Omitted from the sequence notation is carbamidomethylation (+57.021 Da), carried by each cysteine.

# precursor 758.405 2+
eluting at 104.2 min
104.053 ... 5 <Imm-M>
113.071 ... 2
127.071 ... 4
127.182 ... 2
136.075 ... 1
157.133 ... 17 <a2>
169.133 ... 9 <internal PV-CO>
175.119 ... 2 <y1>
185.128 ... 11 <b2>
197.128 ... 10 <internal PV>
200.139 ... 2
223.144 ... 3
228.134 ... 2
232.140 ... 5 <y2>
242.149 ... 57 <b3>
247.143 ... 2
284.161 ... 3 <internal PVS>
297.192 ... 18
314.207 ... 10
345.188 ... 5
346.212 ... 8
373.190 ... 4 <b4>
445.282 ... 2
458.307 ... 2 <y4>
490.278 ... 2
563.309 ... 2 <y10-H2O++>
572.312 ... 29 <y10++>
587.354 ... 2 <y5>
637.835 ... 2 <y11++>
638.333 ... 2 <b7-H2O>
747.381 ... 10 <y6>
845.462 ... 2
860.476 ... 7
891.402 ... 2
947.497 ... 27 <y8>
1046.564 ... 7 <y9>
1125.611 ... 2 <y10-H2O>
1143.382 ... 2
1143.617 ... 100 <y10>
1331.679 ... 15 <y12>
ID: AIGMPVSICELIGR (confident, 99%)
PTMs: only the fixed ones | Elemental formula: C65H114N18O19S2 | Intensity explained: 81% | Bond coverage: 10 of 13 | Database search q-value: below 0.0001 | Observed mass: 1514.795 Da

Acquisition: Cleavage enzyme: trypsin. For these measurements the instrument was Orbitrap Exploris 480 and fragmentation was done by HCD.